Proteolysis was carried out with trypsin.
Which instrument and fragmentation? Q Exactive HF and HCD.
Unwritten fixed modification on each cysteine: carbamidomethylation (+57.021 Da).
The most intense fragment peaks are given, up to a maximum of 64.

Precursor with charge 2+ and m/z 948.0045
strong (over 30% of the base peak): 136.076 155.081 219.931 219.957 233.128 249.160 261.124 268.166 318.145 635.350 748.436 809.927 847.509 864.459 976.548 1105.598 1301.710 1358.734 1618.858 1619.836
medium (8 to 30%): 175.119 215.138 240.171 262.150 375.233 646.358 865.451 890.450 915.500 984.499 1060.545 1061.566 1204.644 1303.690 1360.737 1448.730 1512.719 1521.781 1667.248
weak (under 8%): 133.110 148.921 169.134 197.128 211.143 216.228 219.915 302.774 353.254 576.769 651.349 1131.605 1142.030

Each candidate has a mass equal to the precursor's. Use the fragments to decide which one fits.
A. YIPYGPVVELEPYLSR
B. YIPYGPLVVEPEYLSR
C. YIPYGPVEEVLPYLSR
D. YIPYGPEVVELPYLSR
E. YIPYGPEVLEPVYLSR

YIPYGPVEEVLPYLSR, candidate C.

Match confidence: confident
Fragment matches: 175.119 y1 | 262.150 y2 | 375.233 y3 | 635.350 y5 | 748.436 y6 | 847.509 y7 | 976.548 y8 | 1105.598 y9 | 1204.644 y10 | 1301.710 y11 | 651.349 y11^2 | 1358.734 y12 | 1521.781 y13 | 1618.858 y14 | 809.927 y14^2 | 249.160 a2 | 155.081 GP internal | 169.134 PV-CO internal | 197.128 PV internal | 211.143 IP internal | 233.128 PY-CO internal | 261.124 PY internal | 318.145 PYG internal | 136.076 immonium Y